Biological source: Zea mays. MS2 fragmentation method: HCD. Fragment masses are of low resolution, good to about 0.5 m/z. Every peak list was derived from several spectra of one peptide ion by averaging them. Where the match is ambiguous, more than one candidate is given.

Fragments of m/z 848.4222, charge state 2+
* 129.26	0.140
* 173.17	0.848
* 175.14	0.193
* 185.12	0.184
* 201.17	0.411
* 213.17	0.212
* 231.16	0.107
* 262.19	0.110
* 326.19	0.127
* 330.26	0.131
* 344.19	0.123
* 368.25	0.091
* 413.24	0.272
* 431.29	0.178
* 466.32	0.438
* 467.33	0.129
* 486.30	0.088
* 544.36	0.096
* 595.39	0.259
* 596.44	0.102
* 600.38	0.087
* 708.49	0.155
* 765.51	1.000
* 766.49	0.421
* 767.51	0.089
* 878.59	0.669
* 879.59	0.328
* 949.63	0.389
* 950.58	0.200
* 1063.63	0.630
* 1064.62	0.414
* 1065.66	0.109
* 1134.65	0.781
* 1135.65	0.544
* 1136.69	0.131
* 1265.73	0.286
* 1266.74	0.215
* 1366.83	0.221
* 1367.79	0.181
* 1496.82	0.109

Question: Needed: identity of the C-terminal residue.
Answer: R (arginine).

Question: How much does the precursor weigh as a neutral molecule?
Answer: 1694.830 Da = 2 × (m/z − 1.00728).

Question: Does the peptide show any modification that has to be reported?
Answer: Nope.

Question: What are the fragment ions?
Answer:
a2 173.17
y1 175.14
b2 201.17
y2 262.19
b3 330.26
b4-18 413.24
b4 431.29
y4 466.32
y4 isotope 467.33
b5-18 544.36
y5 595.39
y5 isotope 596.44
y6 708.49
y7 765.51
y7 isotope 766.49
y8 878.59
y8 isotope 879.59
y9 949.63
y9 isotope 950.58
y10 1063.63
y10 isotope 1064.62
y11 1134.65
y11 isotope 1135.65
y12 1265.73
y12 isotope 1266.74
y13 1366.83
y13 isotope 1367.79

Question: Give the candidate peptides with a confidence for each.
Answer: SIETMANALGLEGFSR, probability 0.99

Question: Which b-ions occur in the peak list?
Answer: b2, b3 and b4.

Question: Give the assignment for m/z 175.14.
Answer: At m/z 175.14 the ion is y1, which denotes the last residue (R), charge 1+.

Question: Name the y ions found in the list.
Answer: y1, y2, y4, y5, y6, y7, y8, y9, y10, y11, y12 and y13.

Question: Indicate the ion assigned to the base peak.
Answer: The ion y7 accounts for m/z 765.51: the last 7 residues (GLEGFSR), charge 1+.